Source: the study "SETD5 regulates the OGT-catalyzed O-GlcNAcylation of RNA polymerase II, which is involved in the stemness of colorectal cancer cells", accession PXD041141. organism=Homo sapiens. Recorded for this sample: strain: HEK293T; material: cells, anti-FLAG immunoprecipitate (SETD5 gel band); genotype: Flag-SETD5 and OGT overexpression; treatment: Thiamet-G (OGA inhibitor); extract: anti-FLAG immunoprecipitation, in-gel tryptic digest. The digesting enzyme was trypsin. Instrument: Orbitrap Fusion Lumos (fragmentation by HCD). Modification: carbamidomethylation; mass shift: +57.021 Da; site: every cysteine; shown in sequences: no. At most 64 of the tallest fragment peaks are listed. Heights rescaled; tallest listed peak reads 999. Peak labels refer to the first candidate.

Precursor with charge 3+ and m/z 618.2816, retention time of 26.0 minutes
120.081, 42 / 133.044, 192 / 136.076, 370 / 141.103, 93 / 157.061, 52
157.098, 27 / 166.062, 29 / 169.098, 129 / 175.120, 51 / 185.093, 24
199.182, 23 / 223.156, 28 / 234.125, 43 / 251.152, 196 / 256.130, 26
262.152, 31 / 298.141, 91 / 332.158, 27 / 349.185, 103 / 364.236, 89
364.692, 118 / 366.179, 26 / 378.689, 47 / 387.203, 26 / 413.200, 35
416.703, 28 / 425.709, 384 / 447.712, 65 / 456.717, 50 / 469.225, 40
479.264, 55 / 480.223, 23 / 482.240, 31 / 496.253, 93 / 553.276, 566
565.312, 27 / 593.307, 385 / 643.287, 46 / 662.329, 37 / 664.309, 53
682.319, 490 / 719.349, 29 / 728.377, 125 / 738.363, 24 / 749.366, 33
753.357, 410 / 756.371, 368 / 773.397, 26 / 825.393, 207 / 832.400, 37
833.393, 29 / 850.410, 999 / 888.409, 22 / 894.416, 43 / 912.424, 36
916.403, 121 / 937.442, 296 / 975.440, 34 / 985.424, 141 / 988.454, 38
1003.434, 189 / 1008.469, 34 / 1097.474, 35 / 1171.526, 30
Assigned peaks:
* 175.120 = y1
* 262.152 = y2
* 349.185 = y3
* 496.253 = y4
* 553.276 = y5
* 682.319 = y6
* 753.357 = y7
* 850.410 = y8
* 425.709 = y8++
* 937.442 = y9
* 469.225 = y9++
* 1097.474 = y10
* 251.152 = b2
* 364.236 = b3
* 479.264 = b4
* 593.307 = b6
* 756.371 = b7
* 378.689 = b7++
* 916.403 = b8
* 1003.434 = b9
* 1171.526 = b11
* 332.158 = y3-NH3
* 664.309 = y6-H2O
* 832.400 = y8-H2O
* 416.703 = y8-H2O++
* 738.363 = b7-H2O
* 985.424 = b9-H2O
* 223.156 = a2
* 565.312 = a6
* 728.377 = a7
* 888.409 = a8
* 975.440 = a9
* 141.103 = internal-PA-CO
* 157.098 = internal-SP-CO
* 169.098 = internal-PA
* 185.093 = internal-SP
* 256.130 = internal-SPA
* 298.141 = internal-PAE
* 366.179 = internal-HLD
* 120.081 = Imm-F
* 133.044 = Imm-C(cam)
* 136.076 = Imm-Y
Suggested sequence: LHLDGGYCSPAEGFSSR (prob. 99%)
Mods: only the fixed ones
Molecular formula: C79H117N23O27S
Mass error: +1.1 ppm
Intensity explained: 86%
Backbone bonds with an ion: 14 of 16
Protein: Histone-lysine N-methyltransferase SETD5 (SETD5, Q9C0A6)
Taxon: Homo sapiens
Neutral mass: 1851.823 Da
Peptide ends: one end was not made by the enzyme
Residues whose order the peaks leave open: L1-H2